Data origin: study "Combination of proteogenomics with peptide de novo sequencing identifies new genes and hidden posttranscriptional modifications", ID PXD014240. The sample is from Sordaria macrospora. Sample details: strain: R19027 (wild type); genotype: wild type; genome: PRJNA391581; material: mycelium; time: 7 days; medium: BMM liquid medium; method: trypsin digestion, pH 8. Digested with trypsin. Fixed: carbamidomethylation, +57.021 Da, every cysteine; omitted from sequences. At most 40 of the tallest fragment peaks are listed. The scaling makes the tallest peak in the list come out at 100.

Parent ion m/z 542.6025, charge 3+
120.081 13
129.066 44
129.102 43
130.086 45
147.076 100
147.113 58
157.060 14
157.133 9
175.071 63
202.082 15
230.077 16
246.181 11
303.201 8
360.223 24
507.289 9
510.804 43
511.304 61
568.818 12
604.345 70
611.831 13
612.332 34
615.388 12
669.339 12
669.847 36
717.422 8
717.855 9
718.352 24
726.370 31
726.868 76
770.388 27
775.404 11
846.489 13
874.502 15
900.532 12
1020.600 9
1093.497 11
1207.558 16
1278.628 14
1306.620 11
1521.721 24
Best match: SSNDSDFRIPFGGVK (very strong)
Modified residues: none
Calculated monoisotopic mass: 1624.7845 Da
Explained intensity: 59%
Bonds covered: 11 of 14
Neutral mass: 1624.786 Da
Peak assignments:
m/z 147.076: a(2)
m/z 604.345: y(6)
m/z 175.071: b(2)
m/z 147.113: y(1)
m/z 130.086: y(1)-NH3
m/z 510.804: y(9)^2+
m/z 129.102: y(1)-H2O
m/z 726.370: y(13)^2+
m/z 360.223: y(4)
m/z 1521.721: y(14)-NH3
m/z 230.077: ND internal
m/z 202.082: SN internal
m/z 157.060: b(2)-H2O
m/z 120.081: imm. F
m/z 611.831: y(11)^2+
m/z 669.339: y(12)^2+
m/z 246.181: y(2)
m/z 1020.600: y(9)
m/z 507.289: y(5)
m/z 717.855: y(13)-NH3^2+
m/z 717.422: y(7)
m/z 303.201: y(3)